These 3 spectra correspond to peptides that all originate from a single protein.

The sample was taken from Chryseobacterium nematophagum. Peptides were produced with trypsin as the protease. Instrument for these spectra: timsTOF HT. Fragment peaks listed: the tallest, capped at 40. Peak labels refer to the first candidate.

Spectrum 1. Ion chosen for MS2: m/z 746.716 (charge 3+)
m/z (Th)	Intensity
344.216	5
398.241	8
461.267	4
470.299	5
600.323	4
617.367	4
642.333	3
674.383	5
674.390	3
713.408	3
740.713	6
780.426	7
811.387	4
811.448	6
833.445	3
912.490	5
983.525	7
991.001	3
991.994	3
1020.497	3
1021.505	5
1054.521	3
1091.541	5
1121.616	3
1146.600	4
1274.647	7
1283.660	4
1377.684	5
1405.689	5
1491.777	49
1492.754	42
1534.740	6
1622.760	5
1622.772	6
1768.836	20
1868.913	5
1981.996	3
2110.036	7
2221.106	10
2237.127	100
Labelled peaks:
461.267 → y4+
470.299 → b4+
600.323 → y11-H2O++
617.367 → b5+
674.383 → y6+
740.713 → precursor-H2O+++
811.387 → y15++
811.448 → y7+
833.445 → b7+
912.490 → y8+
983.525 → y9+
991.001 → y18++
1021.505 → b9+
1146.600 → y10+
1274.647 → y12+
1405.689 → y13+
1534.740 → y14+
1768.836 → y16+
2110.036 → y19+
Potential peptides:
- KQ(+0.98)LVFSEMGAYATHNVSNIK (near certain, 98%)

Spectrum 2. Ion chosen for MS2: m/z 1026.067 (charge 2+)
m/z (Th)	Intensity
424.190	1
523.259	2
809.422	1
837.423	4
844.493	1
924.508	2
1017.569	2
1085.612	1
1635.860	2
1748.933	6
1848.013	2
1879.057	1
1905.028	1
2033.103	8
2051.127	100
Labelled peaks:
424.190 → b4+
523.259 → b5+
809.422 → b15-H2O++
837.423 → b8+
844.493 → y8+
924.508 → b17++
1017.569 → precursor-NH3++
1635.860 → b15+
1748.933 → b16+
1848.013 → b17+
1879.057 → y17+
1905.028 → b18+
2051.127 → precursor+
Potential peptides:
- ATHNVSNIKLENNSIIVGK (near certain, 99%)

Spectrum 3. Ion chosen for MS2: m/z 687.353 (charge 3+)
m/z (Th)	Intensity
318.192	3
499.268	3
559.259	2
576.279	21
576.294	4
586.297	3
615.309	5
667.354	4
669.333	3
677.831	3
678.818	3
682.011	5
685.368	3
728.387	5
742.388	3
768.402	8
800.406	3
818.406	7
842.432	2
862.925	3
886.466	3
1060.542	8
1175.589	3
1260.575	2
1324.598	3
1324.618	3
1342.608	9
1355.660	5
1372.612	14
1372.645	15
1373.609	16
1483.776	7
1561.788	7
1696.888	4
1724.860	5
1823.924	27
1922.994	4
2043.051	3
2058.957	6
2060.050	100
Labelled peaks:
318.192 → b3-H2O+
499.268 → b4+
559.259 → y5-NH3+
576.279 → y5+
586.297 → b5+
667.354 → b6-H2O+
677.831 → b12-NH3++
685.368 → b6+
768.402 → b7-H2O+
800.406 → y7-H2O+
818.406 → y7+
862.925 → y15++
1060.542 → y9+
1175.589 → y10+
1561.788 → y14+
1724.860 → y15+
1823.924 → y16+
1922.994 → y17+
2060.050 → precursor+
Potential peptides:
- HVVYSVTVN(+0.98)NKEIPNMSK (very likely, 90%)

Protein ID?
Uncharacterized protein (D1632_15940, A0A3M7LA08).

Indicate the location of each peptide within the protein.
KQLVFSEMGAYATHNVSNIK (49-68), ATHNVSNIKLENNSIIVGK (60-78), HVVYSVTVNNKEIPNMSK (98-115).

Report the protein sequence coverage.
Coverage: 48 of 161 residues, 30%.